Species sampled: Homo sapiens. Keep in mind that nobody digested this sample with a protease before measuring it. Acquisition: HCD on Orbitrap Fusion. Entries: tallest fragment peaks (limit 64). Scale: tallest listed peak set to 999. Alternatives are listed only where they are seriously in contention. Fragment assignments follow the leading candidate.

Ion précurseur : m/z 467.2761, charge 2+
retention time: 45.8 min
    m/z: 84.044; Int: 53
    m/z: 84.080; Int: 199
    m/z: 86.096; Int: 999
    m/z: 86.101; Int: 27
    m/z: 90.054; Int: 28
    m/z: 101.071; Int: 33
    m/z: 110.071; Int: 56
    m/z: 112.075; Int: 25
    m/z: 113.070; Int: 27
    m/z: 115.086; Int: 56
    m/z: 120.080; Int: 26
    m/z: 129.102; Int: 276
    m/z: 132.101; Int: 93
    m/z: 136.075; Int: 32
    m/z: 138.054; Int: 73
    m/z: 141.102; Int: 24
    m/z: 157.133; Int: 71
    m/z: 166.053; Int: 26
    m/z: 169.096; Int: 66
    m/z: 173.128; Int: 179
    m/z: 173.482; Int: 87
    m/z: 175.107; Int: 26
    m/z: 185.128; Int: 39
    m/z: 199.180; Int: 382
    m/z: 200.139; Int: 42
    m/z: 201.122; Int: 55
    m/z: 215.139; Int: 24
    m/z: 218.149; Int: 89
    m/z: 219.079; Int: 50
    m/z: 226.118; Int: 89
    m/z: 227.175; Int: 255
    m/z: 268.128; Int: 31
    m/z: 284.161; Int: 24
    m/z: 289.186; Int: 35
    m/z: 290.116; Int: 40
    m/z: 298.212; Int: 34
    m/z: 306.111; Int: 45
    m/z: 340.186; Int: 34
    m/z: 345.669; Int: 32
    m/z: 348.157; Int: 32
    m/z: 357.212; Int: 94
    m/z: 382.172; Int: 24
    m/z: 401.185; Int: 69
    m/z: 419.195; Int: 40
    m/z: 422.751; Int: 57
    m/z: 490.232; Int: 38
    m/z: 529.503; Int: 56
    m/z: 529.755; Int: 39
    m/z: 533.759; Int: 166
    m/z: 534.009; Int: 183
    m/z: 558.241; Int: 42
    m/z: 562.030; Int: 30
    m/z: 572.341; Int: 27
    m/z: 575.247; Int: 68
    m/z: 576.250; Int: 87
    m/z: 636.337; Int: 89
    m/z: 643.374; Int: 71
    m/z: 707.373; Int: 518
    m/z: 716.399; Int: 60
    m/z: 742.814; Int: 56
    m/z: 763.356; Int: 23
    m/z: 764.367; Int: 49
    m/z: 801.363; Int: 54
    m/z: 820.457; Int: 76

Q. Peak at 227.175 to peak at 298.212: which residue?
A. Observed 71.037, residue mass 71.037, matched to alanine (A).

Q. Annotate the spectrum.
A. immonium K-NH3 at 84.080, immonium L/I at 86.096, y1 at 90.054, internal LA-CO at 157.133, internal LA at 185.128, a2 at 199.180, y2-H2O at 200.139, y2-NH3 at 201.122, y2 at 218.149, b2 at 227.175, y3 at 289.186, b3 at 298.212, internal ASM(+15.99) at 306.111, internal SM(+15.99)L at 348.157, internal LASM(+15.99) at 419.195, b8^2 at 422.751, y6-CH4SO at 572.341, y6 at 636.337, y7-CH4SO at 643.374, y7 at 707.373, b7 at 716.399, y8 at 820.457

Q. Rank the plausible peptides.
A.
1) LLASM(+15.99)LAKA 0.99

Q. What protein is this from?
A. Phosphoribosyl pyrophosphate synthase-associated protein 1 (PRPSAP1, Q14558), residues 117 to 125.

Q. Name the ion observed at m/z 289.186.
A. The annotation at m/z 289.186 is y3, which stands for the last 3 residues (AKA), charge 1+.

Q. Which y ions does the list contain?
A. y1, y2, y3, y6, y7 and y8.